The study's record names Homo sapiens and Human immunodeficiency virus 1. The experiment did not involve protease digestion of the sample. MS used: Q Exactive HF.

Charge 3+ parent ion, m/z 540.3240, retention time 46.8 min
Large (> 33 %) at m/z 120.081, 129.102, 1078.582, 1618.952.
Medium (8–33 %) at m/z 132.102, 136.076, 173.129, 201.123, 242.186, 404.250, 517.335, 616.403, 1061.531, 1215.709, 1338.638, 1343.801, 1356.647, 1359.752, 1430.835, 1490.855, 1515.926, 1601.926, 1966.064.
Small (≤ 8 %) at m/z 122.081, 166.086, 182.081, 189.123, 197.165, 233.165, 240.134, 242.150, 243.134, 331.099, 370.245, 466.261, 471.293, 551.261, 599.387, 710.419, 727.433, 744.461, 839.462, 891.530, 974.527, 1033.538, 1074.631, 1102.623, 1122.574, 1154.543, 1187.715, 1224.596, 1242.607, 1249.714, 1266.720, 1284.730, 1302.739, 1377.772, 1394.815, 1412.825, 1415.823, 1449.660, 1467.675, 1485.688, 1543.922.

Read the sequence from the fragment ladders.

The precursor appears at m/z 540.3240 with charge 3+; its neutral mass is 1617.950 Da.

y ions in order from the C-terminus, measured from water plus a proton (19.018):
y2 189.123: +170.105 = a gap consistent with A + V, or G + L/I
y4 404.250: +215.127 = a gap consistent with K + S
y5 517.335: +113.085 = L/I
y6 616.403: +99.068 = V
y7 744.461: +128.058 = Q
y8 891.530: +147.069 = F
y? 1249.714: +358.184 = an unread stretch
y? 1377.772: +128.058 = Q
y? 1490.855: +113.083 = L/I
Final y -> MH+: 128.10 = K

From the N-terminus, the b series, with one proton (1.007) as its origin:
b2 242.186: +241.179 = a gap consistent with K + L/I
b3 370.245: +128.059 = Q
b4 471.293: +101.048 = T
b5 599.387: +128.094 = K
b? 1102.623: +503.236 = an unread stretch
b? 1215.709: +113.086 = L/I
b? 1343.801: +128.092 = K
b? 1430.835: +87.034 = S
b? 1543.922: +113.087 = L/I
Last b ion to MH+ minus water: 57.02 = G

Joining the ladders at b 599.387 and y 891.530: 129.05 = E

The peptide KLQTKEFQVLKSLG is the match, with a theoretical mass of 1617.945 Da. The ladders do not distinguish L from I.

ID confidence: very strong
Peak identities: parent 1618.95, Imm-F 120.08, y13 1490.86, y5 517.34, a13 1515.93, y6 616.40, b2 242.19, b10 1215.71, b12 1430.84, y4 404.25, y12-18 1359.75, b11 1343.80, b13 1543.92, y12 1377.77, b6-18 710.42, b9 1102.62, y11 1249.71, y2 189.12, b12-18 1412.83, y7-17 727.43, b3 370.25, b5 599.39, b4 471.29, a9 1074.63, y7 744.46, a10 1187.72, y8 891.53